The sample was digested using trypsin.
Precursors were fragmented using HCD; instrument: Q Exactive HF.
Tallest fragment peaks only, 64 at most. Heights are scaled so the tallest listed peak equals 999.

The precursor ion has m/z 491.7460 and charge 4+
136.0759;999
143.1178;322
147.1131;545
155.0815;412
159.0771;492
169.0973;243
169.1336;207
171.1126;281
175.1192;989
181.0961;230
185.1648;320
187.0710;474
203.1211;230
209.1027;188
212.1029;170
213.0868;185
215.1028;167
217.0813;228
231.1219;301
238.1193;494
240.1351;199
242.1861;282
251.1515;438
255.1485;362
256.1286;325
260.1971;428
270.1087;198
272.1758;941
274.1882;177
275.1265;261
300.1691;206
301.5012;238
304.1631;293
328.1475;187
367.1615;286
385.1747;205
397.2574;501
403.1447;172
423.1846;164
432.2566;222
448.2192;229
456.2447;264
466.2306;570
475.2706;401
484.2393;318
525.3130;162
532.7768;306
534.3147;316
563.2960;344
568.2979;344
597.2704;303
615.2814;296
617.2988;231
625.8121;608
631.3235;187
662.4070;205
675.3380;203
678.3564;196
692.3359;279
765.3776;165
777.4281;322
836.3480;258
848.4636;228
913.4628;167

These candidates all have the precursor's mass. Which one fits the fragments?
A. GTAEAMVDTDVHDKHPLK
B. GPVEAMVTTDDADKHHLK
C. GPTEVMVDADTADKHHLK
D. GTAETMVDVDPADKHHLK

Choose C, GPTEVMVDADTADKHHLK.

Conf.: 99%
Matched peaks: y11++ (625.8121); b5-H2O+ (466.2306); y1+ (147.1131); y3+ (397.2574); b3-H2O+ (238.1193); y2+ (260.1971); b2+ (155.0815); y8++ (475.2706); y10++ (568.2979); b3+ (256.1286); y6+ (777.4281); b5+ (484.2393); y4+ (534.3147); y9++ (532.7768); b6-H2O+ (597.2704); b6+ (615.2814); b4-H2O+ (367.1615); y2-H2O+ (242.1861); a5+ (456.2447); y11-NH3++ (617.2988); y7+ (848.4636); y5+ (662.4070); b4+ (385.1747); y12++ (675.3380); int PTE (328.1475); int DADT (403.1447)